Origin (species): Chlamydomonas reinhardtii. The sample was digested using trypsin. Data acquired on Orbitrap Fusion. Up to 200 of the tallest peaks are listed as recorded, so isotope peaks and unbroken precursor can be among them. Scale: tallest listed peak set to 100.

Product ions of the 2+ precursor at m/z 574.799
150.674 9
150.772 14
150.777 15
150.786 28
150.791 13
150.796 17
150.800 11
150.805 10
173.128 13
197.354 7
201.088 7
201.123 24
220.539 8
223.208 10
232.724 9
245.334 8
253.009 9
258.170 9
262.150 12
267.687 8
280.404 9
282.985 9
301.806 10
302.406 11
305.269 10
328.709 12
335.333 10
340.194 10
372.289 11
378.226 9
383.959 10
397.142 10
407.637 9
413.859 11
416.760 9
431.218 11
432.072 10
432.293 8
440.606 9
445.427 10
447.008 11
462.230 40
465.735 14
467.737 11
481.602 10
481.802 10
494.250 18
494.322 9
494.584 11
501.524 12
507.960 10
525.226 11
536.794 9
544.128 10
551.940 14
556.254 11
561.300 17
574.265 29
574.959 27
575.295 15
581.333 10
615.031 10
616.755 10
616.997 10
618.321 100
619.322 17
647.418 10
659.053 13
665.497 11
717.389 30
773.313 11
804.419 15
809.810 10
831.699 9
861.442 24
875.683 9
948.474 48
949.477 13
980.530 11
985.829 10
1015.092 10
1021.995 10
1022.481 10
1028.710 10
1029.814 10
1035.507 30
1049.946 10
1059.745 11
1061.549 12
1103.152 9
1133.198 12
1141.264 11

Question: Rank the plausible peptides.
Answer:
- LSSGSVGVAESR | 99%

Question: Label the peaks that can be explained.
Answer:
* 618.321 = y6
* 948.474 = y10
* 462.230 = y4
* 1035.507 = y11
* 717.389 = y7
* 861.442 = y9
* 201.123 = b2
* 619.322 = y6+i
* 561.300 = y5
* 804.419 = y8
* 465.735 = y10-H2O^2
* 949.477 = y10+i
* 173.128 = a2
* 262.150 = y2

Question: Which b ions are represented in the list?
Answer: b2.

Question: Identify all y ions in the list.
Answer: y2, y4, y5, y6, y7, y8, y9, y10 and y11.

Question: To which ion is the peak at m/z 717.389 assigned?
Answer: m/z 717.389: y7, the last 7 residues (VGVAESR), charge 1+.

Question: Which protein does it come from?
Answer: Uncharacterized protein (CHLRE_07g319950v5, A0A2K3DJ01), residues 85 to 96.